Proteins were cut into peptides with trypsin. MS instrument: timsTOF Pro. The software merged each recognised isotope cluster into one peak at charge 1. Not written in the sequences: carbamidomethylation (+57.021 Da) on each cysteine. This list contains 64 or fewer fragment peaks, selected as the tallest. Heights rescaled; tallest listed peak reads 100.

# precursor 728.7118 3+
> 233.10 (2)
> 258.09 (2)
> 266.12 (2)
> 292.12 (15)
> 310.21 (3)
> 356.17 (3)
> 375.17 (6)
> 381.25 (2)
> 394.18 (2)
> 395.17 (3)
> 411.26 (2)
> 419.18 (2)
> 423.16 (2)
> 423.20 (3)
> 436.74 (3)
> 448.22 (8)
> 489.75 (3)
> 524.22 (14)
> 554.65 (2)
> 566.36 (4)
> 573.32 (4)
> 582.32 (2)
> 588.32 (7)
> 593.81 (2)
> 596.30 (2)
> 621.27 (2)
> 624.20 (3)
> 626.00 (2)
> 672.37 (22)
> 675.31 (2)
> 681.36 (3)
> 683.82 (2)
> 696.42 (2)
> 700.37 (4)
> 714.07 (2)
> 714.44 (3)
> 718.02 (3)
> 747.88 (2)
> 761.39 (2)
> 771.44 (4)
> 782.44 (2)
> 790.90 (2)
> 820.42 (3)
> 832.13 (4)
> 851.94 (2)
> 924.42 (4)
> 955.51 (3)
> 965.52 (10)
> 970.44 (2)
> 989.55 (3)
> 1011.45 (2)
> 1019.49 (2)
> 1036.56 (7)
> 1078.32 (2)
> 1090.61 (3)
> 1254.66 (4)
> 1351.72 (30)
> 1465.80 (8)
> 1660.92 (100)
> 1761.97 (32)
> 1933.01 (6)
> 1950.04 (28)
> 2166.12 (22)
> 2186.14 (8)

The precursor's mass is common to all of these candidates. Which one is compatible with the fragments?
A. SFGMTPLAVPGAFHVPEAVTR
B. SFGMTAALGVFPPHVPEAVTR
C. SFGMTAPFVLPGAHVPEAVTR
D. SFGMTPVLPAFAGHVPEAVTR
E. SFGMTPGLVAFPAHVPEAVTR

Best fit: D
The b and y ion matches total 10 for A, 8 for B, 9 for C, 14 for D and 10 for E.

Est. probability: 99%
Ions assigned: int. MT 233.10; b3 292.12; int. TPVL 411.26; b4 423.16; b5 524.22; b6 621.27; y6 672.37; b15-H2O++ 747.88; y7 771.44; y15++ 782.44; y9 965.52; y10 1036.56; y12 1254.66; y13 1351.72; y16 1660.92; y17 1761.97; y19-NH3 1933.01; y19 1950.04